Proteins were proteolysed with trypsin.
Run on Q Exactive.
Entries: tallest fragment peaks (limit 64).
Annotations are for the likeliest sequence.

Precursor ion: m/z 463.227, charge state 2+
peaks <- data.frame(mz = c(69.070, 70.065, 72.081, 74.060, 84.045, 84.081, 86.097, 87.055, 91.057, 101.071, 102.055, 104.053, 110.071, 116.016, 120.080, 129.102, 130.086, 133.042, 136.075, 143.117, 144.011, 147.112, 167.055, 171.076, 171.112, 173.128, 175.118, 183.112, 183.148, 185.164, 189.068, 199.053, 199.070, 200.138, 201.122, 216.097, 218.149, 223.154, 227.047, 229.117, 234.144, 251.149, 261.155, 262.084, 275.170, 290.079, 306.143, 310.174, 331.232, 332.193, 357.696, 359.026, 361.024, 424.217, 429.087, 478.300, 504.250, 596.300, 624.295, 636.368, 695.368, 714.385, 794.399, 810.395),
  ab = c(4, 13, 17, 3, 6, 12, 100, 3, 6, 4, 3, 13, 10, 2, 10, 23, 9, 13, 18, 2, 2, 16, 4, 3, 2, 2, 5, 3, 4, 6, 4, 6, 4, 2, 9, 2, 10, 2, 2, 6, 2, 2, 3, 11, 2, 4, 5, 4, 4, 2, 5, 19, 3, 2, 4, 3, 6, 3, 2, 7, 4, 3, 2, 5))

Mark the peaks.
y1+ 147.112
y2+ 218.149
y3+ 331.232
y4+ 478.300
y5++ 275.170
y6+ 636.368
b2+ 290.079
y1-H2O+ 129.102
y1-NH3+ 130.086
y2-H2O+ 200.138
y2-NH3+ 201.122
y6-NH3++ 310.174
a1+ 133.042
a2+ 262.084
SAF internal 306.143
AFL internal 332.193
imm E-H2O 84.045
imm K-NH3 84.081
imm L/I 86.097
imm E 102.055
imm F 120.080

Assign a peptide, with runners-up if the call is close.
1. C(+57.02)ESAFLAK - confident

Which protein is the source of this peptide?
Large ribosomal subunit protein eL24 (RPL24, A0A671V7J4), residues 36 to 43.

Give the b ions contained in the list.
b2.